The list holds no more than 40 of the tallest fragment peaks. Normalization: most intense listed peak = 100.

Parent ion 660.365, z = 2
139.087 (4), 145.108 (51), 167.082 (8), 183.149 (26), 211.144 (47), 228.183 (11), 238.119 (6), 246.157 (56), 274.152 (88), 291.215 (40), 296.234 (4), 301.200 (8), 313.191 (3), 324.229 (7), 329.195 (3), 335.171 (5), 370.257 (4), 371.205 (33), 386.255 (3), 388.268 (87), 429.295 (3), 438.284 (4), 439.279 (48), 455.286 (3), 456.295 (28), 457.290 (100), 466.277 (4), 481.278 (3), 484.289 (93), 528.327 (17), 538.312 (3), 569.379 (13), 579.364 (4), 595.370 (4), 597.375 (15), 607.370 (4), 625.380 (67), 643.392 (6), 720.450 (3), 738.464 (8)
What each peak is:
291.215,y1
388.268,y2
274.152,b1
371.205,b2
484.289,b3
597.375,b4
370.257,y2-H2O
457.290,y3-H3PO4
528.327,y4-H3PO4
625.380,y5-H3PO4
313.191,y5-H3PO4^2+
738.464,y6-H3PO4
466.277,b3-H2O
579.364,b4-H2O
246.157,a1
456.295,a3
569.379,a4
183.149,int PL-CO
211.144,int PL
324.229,int PLI
145.108,whole tag
Candidate sequences:
1. [iTRAQ4plex]-EPLIPAS[Phospho]PK[iTRAQ4plex] (99%)
Mods: an iTRAQ 4-plex tag on the N-terminus, phosphorylation on S7 and an iTRAQ 4-plex tag on K9
Explained intensity: 86%
Neutral mass: 1318.715 Da

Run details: Organism(s): Homo sapiens. Proteins were subjected to digestion with trypsin. Instrument | LTQ Orbitrap Velos.